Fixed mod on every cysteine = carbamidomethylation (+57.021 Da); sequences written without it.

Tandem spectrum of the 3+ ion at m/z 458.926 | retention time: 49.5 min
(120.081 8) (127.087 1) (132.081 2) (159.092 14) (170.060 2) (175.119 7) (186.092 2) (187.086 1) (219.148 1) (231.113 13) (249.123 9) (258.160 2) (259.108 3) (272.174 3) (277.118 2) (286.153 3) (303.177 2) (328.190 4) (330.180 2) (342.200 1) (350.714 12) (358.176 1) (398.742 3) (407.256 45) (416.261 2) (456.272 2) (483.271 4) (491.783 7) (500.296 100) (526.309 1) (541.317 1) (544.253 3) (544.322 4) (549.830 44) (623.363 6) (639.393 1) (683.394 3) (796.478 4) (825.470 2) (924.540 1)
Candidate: EFVWLRQRLQ - 95%
Modifications: none
Molecular formula: C64H99N19O15
Explained intensity: 85%
Backbone bonds with an ion: 7 of 9
Protein match: Sorting nexin-10 (SNX10, Q9Y5X0)
Organism: Homo sapiens
Measured neutral mass: 1373.756 Da
Fragment ions: 416.261: y3; 544.322: y4; 350.714: y5++; 407.256: y6++; 500.296: y7++; 549.830: y8++; 623.363: y9++; 277.118: b2; 526.309: y4-H2O; 683.394: y5-NH3; 342.200: y5-NH3++; 796.478: y6-NH3; 398.742: y6-NH3++; 491.783: y7-NH3++; 541.317: y8-NH3++; 259.108: b2-H2O; 358.176: b3-H2O; 544.253: b4-H2O; 249.123: a2; 258.160: VW-CO internal; 286.153: VW internal; 456.272: WLR internal; 120.081: immonium F; 159.092: immonium W

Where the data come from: Sample origin: Homo sapiens. These are HCD spectra.